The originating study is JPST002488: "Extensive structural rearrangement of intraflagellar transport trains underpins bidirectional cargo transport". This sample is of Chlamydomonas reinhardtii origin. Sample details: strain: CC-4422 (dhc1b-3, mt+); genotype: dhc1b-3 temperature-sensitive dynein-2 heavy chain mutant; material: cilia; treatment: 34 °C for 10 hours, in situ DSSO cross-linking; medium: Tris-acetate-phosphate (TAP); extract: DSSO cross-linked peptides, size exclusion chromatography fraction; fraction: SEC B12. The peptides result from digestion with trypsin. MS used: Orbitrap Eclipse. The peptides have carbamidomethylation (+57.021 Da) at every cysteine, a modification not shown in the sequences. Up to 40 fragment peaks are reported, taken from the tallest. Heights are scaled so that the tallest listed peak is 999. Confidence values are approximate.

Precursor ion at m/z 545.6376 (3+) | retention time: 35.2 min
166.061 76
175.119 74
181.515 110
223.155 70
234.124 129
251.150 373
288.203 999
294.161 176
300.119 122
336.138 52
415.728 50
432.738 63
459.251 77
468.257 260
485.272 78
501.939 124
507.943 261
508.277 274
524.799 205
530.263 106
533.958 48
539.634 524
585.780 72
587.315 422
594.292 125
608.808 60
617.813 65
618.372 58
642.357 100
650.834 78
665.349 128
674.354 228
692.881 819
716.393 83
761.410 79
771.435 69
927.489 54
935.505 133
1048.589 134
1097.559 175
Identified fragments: {"175.119": "y1 +R", "288.203": "y2 +I", "587.315": "y5 +PSD", "294.161": "y5^2", "771.435": "y7 +AL", "642.357": "y11^2", "692.881": "y12^2 +T", "761.410": "y13^2 +H", "507.943": "y13^3", "251.150": "b2 +LH", "432.738": "b7^2", "935.505": "b8 +A", "468.257": "b8^2", "1048.589": "b9 +L", "524.799": "b9^2", "674.354": "b12^2 +PSD", "459.251": "b8-H2O^2", "665.349": "b12-H2O^2", "223.155": "a2", "539.634": "parent-H2O^3", "300.119": "int(PSD)", "508.277": "y13^3 M+1"}
Best candidate: LHTNRLEALPSDIR 0.99
PTMs: none; Molecular formula: C70H119N23O22; Calculated mass: 1633.8900 Da; Precursor mass error: +0.6 ppm; Matched intensity: 78%; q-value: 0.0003; Protein: Cyclic nucleotide-binding domain-containing protein (CHLRE_02g093850v5, A0A2K3E1G8); Observed mass: 1633.891 Da; Residues the ladder does not order: N4-E7, P10-D12